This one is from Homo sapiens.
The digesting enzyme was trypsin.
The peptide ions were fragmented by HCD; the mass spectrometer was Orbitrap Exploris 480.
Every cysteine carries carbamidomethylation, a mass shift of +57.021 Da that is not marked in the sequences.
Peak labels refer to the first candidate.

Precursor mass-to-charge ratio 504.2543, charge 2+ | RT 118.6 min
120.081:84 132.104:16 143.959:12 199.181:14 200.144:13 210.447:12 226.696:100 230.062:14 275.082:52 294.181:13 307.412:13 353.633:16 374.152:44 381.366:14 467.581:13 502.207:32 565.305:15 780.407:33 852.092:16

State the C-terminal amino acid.
L/I (leucine or isoleucine).

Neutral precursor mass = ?
1006.494 Da; that is (m/z − 1.00728) times 2.

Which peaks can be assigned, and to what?
y1 = 132.104; b2 = 275.082; b3 = 374.152; b4 = 502.207; F immonium = 120.081

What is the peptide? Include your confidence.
{"CNVQFNLL": "98%"}

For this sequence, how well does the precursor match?
Theoretical m/z 504.2526; mass error +3.4 ppm.

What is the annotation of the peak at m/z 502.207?
The ion b4 gives the peak at m/z 502.207; it corresponds to the first 4 residues (CNVQ), charge 1+.